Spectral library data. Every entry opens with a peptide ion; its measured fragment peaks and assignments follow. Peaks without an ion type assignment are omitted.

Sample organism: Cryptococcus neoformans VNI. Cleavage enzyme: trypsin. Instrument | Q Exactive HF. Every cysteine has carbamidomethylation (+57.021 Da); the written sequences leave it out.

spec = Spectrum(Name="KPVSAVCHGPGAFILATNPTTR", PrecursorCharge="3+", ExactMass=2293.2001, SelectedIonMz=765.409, MZ=np.array([84.081, 654.829, 760.395, 711.371, 86.097, 689.357, 474.267, 581.296, 588.309, 226.155, 873.476, 767.910, 175.119, 325.223, 70.066, 759.737, 72.081, 101.108, 307.213, 468.740, 110.072, 759.406, 708.387, 803.434, 197.129, 258.145, 679.874, 483.292, 169.134]), y=np.array([100, 55, 51, 47, 44, 41, 40, 34, 32, 29, 26, 24, 21, 21, 20, 18, 16, 15, 15, 13, 11, 10, 10, 10, 10, 10, 9, 8, 7]), annotation=["imm. K-NH3", "b13++", "y7", "b14++", "imm. L/I", "y6", "y4", "b12++", "y5", "b2", "y8", "b15++", "y1", "b3", "imm. P", "precursor-NH3+++", "imm. V", "a1", "b3-H2O", "b9++", "imm. H", "precursor-H2O+++", "y14++", "b16++", "PV internal", "VSA internal", "y13++", "b5", "PV-CO internal"])
Match confidence: 99%

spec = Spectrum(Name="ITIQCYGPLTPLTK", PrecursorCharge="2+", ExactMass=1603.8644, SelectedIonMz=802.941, MZ=np.array([86.097, 458.297, 215.139, 310.212, 242.150, 248.160, 559.347, 187.144, 147.113, 197.129, 456.282, 826.504, 769.478, 70.066, 343.197, 129.102, 101.071, 616.309, 289.096, 402.178]), y=np.array([100, 91, 44, 33, 30, 17, 17, 16, 15, 14, 14, 13, 13, 11, 10, 10, 8, 8, 8, 7]), annotation=["imm. L/I", "y4", "b2", "b3-H2O", "IQ internal", "y2", "y5", "a2", "y1", "b2-H2O", "b4", "y8", "y7", "imm. P", "TIQ internal", "y1-H2O", "imm. Q", "b5", "QC internal", "IQC internal"])
Match confidence: 99%

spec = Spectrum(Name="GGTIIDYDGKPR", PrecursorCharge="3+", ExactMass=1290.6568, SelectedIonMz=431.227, MZ=np.array([86.097, 136.076, 482.249, 283.177, 368.193, 199.181, 572.316, 229.119, 229.148, 216.098, 425.707, 272.172, 159.077, 74.061, 201.124, 457.289, 311.172, 227.176, 539.288, 131.082, 175.119, 538.791, 70.066, 286.662, 425.222]), y=np.array([100, 53, 29, 28, 22, 21, 14, 12, 11, 11, 11, 10, 10, 10, 9, 9, 9, 9, 6, 6, 6, 6, 5, 5, 5]), annotation=["imm. L/I", "imm. Y", "y8++", "GKP internal", "y6++", "II-CO internal", "y5", "ID internal", "y4++", "b3", "y7++", "y2", "GT internal", "imm. T", "ID-CO internal", "y4", "b4-H2O", "II internal", "b6-H2O", "GT-CO internal", "y1", "y9++", "imm. P", "y5++", "precursor-H2O+++"])
Match confidence: 99%